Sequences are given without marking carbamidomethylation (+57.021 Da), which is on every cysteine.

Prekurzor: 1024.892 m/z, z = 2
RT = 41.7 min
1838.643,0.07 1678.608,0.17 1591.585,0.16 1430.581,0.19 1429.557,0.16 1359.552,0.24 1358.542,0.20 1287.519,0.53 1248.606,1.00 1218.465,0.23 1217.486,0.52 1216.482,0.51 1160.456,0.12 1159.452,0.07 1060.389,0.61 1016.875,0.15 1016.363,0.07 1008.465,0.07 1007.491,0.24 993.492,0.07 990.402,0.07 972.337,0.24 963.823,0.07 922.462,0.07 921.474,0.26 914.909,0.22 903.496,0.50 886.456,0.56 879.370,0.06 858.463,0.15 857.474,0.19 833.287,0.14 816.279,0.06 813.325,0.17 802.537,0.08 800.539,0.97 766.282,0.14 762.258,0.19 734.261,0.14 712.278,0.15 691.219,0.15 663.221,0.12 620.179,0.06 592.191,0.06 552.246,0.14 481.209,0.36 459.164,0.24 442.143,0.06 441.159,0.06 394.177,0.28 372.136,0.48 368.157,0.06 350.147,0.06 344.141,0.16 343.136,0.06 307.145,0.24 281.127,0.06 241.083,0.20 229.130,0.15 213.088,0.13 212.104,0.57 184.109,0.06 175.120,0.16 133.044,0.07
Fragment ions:
307.145	y2+
394.177	y3+
481.209	y4+
552.246	y5+
712.278	y6+
813.325	y7+
1060.389	y9+
1159.452	y10+
1216.482	y11+
1287.519	y12+
1358.542	y13+
213.088	b2+
620.179	b5+
691.219	b6+
762.258	b7+
833.287	b8+
442.143	b4-H2O+
592.191	a5+
663.221	a6+
734.261	a7+
1016.363	parent-NH3++
133.044	Imm-C(cam)
1217.486	y11+ iso1
1359.552	y13+ iso1
Top candidate: PN(deam)CSCAAAGVSCTCASSCK
Estimated probability: 99%
Mods: deamidation on N2 | Matched intensity: 38% | Bonds covered: 13 of 18 | From protein: Metallothionein-1G (MT1G, P13640) | Protein positions: 3-21 | Measured neutral mass: 2047.769 Da | Residues the ladder does not order: P1-N2, C3-C5, S11-C12, C18-K19

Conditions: Taxonomy: Homo sapiens. Sample conditions: method: Q Exactive, LC-MS/MS. Ions fragmented via HCD.